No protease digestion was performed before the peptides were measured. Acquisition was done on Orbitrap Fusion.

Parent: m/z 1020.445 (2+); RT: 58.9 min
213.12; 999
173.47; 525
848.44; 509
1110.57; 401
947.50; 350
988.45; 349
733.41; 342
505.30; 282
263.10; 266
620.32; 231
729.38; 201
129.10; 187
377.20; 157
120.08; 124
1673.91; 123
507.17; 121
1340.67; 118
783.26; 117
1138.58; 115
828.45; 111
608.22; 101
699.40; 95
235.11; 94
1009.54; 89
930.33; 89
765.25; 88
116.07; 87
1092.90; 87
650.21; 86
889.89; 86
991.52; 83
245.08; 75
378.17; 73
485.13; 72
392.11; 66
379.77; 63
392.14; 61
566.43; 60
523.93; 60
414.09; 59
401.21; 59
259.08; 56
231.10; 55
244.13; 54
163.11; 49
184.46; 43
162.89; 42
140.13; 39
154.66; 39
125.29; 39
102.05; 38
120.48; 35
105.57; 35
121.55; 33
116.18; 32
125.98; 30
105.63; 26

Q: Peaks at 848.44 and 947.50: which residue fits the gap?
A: Spacing 99.06 -> valine (V), residue mass 99.07.

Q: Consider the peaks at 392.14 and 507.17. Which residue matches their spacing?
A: Subtraction gives 115.03, which matches the residue mass of aspartate (D) (115.03).

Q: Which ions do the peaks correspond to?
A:
  102.05 y1-H2O+
  120.08 imm. F
  231.10 y2-H2O+
  235.11 a2+
  244.13 internal-DK
  245.08 internal-DE
  263.10 b2+
  377.20 y3+
  378.17 internal-YVD
  392.11 internal-DEM[Oxidation]
  392.14 b3+
  505.30 y4+
  507.17 b4+
  620.32 y5+
  733.41 y6+
  765.25 b6-H2O+
  783.26 b6+
  848.44 y7+
  947.50 y8+
  988.45 precursor-CH4SO++
  1110.57 y9+
  1340.67 y11-CH4SO+

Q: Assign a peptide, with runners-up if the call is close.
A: FDEDEM[Oxidation]FYVDLDKKET (very high)

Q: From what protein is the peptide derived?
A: HLA class II histocompatibility antigen, DP alpha 1 chain (HLA-DPA1, P20036), residues 57 to 72.

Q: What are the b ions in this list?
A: b2, b3, b4 and b6.

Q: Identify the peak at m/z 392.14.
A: m/z 392.14 is assigned as b3+, that is, the first 3 residues (FDE), charge 1+.